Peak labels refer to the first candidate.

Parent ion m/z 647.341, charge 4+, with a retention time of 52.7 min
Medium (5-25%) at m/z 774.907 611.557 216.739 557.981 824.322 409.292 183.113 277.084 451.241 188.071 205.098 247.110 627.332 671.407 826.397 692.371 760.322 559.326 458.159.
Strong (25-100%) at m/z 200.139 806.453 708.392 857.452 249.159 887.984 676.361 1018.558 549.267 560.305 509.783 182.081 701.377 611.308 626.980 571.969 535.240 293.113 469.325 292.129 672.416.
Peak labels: 182.081 y1 +Y | 458.159 y3 +M[+15.9949]E | 708.392 b14^2 | 806.453 b16^2 +PV | 887.984 b17^2 +Y | 293.113 y2-18 | 409.292 b4-18
Leading candidate: LKKGNYAERVGAGAPVYLAAVM[+15.9949]EY [weak]
Neutral mass: 2585.335 Da

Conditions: Sample from Hermetia illucens. Conditions of this sample: material: whole larvae; time: fifth-instar larvae, 24 h after challenge; treatment: untreated control; extract: 8 M urea lysate, ultrafiltration filtrate (peptides). Keep in mind that nobody digested this sample with a protease before measuring it. Note that the data were acquired on Q Exactive HF-X with HCD fragmentation.